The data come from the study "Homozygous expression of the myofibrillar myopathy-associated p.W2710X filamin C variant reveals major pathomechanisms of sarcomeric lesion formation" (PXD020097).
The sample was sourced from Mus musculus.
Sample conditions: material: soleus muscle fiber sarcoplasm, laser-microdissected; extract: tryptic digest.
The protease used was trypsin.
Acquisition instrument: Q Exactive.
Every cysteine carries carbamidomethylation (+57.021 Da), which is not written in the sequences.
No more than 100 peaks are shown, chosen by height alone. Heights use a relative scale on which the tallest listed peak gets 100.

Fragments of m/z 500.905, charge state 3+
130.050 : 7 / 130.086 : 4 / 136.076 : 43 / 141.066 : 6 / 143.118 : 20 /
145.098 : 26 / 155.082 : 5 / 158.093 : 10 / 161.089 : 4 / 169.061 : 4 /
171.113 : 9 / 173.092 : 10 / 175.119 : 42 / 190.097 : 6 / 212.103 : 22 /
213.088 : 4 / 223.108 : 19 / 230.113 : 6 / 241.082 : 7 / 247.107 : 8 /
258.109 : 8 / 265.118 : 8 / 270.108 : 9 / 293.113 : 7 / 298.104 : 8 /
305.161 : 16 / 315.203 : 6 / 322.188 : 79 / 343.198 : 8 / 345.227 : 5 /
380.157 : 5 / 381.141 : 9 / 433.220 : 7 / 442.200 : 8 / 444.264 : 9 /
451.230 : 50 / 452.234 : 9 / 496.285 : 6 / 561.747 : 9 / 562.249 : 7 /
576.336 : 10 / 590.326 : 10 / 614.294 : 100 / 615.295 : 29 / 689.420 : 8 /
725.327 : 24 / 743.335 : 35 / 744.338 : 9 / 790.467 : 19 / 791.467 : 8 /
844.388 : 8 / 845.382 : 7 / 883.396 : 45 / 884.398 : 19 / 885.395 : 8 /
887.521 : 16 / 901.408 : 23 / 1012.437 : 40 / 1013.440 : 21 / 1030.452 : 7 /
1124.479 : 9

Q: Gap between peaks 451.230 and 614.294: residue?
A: Gap of 163.064 observed, consistent with residue mass 163.063 for tyrosine (Y).

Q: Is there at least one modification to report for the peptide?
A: Modifications to report: none.

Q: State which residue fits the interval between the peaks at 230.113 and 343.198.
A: The gap comes to 113.085. The residue that fits is leucine or isoleucine (L/I), residue mass 113.084.

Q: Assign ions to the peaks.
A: 136.08 [imm(Y)], 143.12 [int(GL-CO)], 145.10 [a2], 155.08 [b2-H2O], 158.09 [y1-NH3], 171.11 [int(GL)], 173.09 [b2], 175.12 [y1], 212.10 [b3-H2O], 230.11 [b3], 258.11 [int(QE)], 265.12 [int(EY-CO)], 293.11 [int(EY)], 305.16 [y2-NH3], 315.20 [a4], 322.19 [y2], 343.20 [b4], 433.22 [y3-H2O], 442.20 [y7-H2O 2+], 451.23 [y3], 452.23 [y3 iso1], 614.29 [y4], 615.30 [y4 iso1], 725.33 [y5-H2O], 743.34 [y5], 744.34 [y5 iso1], 844.39 [y6], 883.40 [y7-H2O], 884.40 [y7-H2O iso1], 885.40 [y7-H2O iso2], 901.41 [y7], 1012.44 [y8-H2O], 1013.44 [y8-H2O iso1], 1030.45 [y8]

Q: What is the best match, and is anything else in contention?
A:
- ATGLQEGTEYEFR, probability 0.99

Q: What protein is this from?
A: Titin (Ttn, A2ASS6), residues 21338 to 21350.

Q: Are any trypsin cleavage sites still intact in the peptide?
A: The peptide contains none.

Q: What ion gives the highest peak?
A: The peak at m/z 614.294 comes from y4, that is, the last 4 residues (YEFR), charge 1+.

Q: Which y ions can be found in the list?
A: y1, y2, y3, y4, y5, y6, y7 and y8.